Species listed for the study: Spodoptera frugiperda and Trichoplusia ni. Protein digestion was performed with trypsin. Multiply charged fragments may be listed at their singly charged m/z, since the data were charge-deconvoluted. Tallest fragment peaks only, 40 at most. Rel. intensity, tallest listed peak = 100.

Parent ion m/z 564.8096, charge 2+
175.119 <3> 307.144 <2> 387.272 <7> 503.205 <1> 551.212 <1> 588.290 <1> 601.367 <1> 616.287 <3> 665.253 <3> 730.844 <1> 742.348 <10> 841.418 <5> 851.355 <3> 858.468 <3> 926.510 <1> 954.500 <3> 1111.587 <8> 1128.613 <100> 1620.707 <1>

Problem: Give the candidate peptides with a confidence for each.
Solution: NRQEVDVLR
Est. probability: 99%

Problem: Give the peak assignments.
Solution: 175.119 is y1; 387.272 is y3; 601.367 is y5; 742.348 is b6; 841.418 is b7; 858.468 is y7; 926.510 is a8; 954.500 is b8; 1128.613 is p

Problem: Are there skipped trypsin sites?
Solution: The enzyme failed to cut after R2, giving a count of 1.

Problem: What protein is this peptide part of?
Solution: Protein ultraspiracle homolog (LOC113501062, A0A7E5WB10, Trichoplusia ni), residues 383 to 391.

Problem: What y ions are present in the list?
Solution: y1, y3, y5 and y7.